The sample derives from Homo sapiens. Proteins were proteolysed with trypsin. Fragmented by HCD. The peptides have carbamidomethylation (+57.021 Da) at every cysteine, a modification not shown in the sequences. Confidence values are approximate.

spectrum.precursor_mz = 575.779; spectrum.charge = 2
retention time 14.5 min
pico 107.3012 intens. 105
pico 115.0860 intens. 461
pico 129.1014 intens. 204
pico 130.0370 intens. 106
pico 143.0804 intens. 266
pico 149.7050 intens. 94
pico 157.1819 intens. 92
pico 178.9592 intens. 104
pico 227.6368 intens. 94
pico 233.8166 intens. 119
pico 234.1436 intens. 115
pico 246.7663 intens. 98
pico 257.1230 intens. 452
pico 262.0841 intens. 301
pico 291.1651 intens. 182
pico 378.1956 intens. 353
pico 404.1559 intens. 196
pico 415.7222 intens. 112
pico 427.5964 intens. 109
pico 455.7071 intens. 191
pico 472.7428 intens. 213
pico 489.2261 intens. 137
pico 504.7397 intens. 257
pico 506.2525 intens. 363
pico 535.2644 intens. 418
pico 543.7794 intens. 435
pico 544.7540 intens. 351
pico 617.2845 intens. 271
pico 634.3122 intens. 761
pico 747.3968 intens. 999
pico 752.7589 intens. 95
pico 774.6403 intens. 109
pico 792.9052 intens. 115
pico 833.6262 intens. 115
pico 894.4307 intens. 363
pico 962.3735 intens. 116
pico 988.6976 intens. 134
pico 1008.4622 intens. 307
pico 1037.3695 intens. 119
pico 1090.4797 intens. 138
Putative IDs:
#1 AANM[Oxidation]LQQSGSK (0.99)
Elemental formula: C45H79N15O18S
Explained intensity: 69%
Source protein: ATP-dependent DNA helicase Q1 (RECQL, P46063)
Position in protein: 627-637
Taxon: Homo sapiens
Residues the ladder does not order: S10-K11
Assignments: 747.40 -> y7 | 634.31 -> y6 | 115.09 -> a2 | 257.12 -> b3 | 543.78 -> precursor-64^2 | 506.25 -> y5 | 894.43 -> y8 | 378.20 -> y4 | 1008.46 -> y9 | 262.08 -> int NM[Oxidation] | 617.28 -> y6-17 | 143.08 -> b2 | 504.74 -> y9^2 | 472.74 -> y9-64^2 | 129.10 -> y1-18 | 404.16 -> b4 | 291.17 -> y3 | 489.23 -> y5-17 | 234.14 -> y2